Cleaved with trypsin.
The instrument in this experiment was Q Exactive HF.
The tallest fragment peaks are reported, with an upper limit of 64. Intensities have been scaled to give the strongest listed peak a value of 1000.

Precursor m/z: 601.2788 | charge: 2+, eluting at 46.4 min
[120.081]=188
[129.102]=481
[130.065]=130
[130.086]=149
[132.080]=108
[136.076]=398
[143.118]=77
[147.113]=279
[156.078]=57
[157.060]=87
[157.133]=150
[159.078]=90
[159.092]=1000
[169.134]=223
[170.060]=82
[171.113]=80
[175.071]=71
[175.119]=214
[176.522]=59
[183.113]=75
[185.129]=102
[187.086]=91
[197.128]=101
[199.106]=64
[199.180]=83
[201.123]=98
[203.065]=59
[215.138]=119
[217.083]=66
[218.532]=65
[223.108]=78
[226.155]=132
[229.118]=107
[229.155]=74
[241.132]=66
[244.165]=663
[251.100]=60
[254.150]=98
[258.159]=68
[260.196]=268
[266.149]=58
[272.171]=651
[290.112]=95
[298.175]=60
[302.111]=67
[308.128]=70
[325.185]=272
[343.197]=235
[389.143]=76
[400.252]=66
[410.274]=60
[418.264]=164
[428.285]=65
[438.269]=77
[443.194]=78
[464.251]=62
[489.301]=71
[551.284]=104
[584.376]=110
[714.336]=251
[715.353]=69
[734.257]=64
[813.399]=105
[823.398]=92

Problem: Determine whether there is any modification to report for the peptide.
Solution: The answer is no.

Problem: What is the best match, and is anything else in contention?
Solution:
#1 SDWVYSGYPK: 0.99

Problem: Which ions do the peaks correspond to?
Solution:
- y1, 147.113
- y2, 244.165
- y4, 464.251
- y5, 551.284
- y6, 714.336
- y7, 813.399
- b2, 203.065
- b3, 389.143
- y1-18, 129.102
- y1-17, 130.086
- y2-18, 226.155
- a2, 175.071
- immonium Y, 136.076
- immonium W, 159.092

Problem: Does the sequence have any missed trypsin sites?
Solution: It has none.

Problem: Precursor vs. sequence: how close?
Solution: By calculation the m/z is 601.2798, which means an error of -1.7 ppm.